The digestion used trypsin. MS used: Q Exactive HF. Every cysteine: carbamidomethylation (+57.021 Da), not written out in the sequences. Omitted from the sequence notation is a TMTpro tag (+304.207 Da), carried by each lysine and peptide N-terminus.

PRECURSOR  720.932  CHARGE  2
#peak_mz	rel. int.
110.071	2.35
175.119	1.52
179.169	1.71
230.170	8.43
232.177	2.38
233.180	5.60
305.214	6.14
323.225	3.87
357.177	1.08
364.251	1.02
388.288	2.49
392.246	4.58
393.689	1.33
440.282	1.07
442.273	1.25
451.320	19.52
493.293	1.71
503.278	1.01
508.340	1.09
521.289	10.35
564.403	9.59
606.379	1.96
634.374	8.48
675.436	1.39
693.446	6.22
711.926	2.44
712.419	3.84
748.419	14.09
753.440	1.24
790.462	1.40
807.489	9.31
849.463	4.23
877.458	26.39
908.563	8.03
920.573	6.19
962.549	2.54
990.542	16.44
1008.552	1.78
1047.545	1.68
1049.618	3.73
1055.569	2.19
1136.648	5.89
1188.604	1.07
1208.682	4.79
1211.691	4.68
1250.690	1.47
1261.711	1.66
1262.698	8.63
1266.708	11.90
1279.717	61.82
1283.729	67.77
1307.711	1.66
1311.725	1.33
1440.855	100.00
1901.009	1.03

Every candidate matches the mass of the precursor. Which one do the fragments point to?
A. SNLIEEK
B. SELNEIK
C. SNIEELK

B. Matches among the b and y ions: 4 for A, 12 for B and 8 for C.

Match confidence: very high
Labelled peaks:
mz,ion
305.214,cleaved tag
357.177,ELN internal
364.251,a1
392.246,b1
451.320,y1
493.293,a2
503.278,b2-H2O
521.289,b2
564.403,y2
606.379,a3
634.374,b3
675.436,y3-H2O
693.446,y3
711.926,p-H2O++
712.419,p-NH3++
748.419,b4
790.462,y4-NH3
807.489,y4
849.463,a5
877.458,b5
920.573,y5
962.549,a6
990.542,b6
1049.618,y6
1440.855,p